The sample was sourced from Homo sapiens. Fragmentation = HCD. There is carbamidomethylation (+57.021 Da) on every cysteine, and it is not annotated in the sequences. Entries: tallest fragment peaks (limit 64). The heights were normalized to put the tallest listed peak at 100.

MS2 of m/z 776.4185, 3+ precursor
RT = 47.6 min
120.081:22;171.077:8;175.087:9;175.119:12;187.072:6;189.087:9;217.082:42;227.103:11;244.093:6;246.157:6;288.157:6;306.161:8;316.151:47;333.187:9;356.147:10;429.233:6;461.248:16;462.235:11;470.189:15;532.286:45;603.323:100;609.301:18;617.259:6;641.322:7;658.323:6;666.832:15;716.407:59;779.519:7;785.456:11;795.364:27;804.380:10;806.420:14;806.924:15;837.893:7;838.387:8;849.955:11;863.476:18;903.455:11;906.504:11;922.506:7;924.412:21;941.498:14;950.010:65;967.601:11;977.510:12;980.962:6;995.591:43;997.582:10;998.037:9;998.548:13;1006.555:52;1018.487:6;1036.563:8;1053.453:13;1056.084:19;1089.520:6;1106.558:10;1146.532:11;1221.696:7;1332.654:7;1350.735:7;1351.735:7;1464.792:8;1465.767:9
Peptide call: TDVISIRPIPEENFLAAQASR
Estimated probability: 0.99
Not ruled out: none close
Mods: none
Chemical formula: C102H167N29O33
Share of listed intensity explained: 78%
Taxon: Homo sapiens
Observed mass: 2326.234 Da
Residues whose order the peaks leave open: T1-D2, P8-I9, P10-E11, A19-S20
Explained peaks: 120.081 (immonium F); 175.119 (y(1)); 189.087 (a(2)); 217.082 (b(2)); 227.103 (int PE); 244.093 (int EN); 288.157 (a(3)); 316.151 (b(3)); 333.187 (y(3)); 356.147 (int PEE); 429.233 (b(4)); 461.248 (y(4)); 470.189 (int PEEN); 532.286 (y(5)); 603.323 (y(6)); 609.301 (y(11)-H2O^2); 617.259 (int PEENF); 658.323 (y(12)-NH3^2); 666.832 (y(12)^2); 716.407 (y(7)); 785.456 (b(7)); 806.420 (b(14)^2); 806.924 (b(14)^2 M+1); 849.955 (y(15)^2); 863.476 (y(8)); 906.504 (y(16)^2); 941.498 (y(17)-NH3^2); 950.010 (y(17)^2); 967.601 (a(9)); 977.510 (y(9)); 995.591 (b(9)); 998.037 (b(18)^2); 1006.555 (y(18)^2); 1056.084 (y(19)^2); 1089.520 (y(10)-NH3); 1106.558 (y(10)); 1221.696 (b(11)); 1332.654 (y(12)); 1350.735 (b(12)); 1351.735 (b(12) M+1); 1464.792 (b(13))